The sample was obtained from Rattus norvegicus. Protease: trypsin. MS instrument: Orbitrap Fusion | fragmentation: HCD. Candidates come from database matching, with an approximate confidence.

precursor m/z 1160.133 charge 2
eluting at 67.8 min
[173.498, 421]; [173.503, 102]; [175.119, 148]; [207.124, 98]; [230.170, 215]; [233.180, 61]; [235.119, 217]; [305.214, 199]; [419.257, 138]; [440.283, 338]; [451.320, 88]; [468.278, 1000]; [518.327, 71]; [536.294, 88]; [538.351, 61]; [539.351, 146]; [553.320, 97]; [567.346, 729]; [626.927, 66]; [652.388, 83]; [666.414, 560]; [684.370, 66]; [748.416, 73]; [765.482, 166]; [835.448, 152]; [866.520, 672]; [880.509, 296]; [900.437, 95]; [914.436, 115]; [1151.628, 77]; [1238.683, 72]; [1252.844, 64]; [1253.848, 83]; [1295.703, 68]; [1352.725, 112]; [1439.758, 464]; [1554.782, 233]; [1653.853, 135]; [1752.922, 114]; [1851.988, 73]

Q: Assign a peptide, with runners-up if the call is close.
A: [TMTpro]-YVVVDSGGGTVDLTVHQIR (almost certain, 99%)

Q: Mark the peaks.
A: y1 175.12, intact tag 305.21, a1 440.28, b1 468.28, y4-NH3 536.29, a2 539.35, y4 553.32, b2 567.35, y5 652.39, b3 666.41, b4 765.48, y7 866.52, b5 880.51, p-NH3++ 1151.63, y11 1238.68, y12 1295.70, y13 1352.73, y14 1439.76, y15 1554.78, y16 1653.85, y17 1752.92, y18 1851.99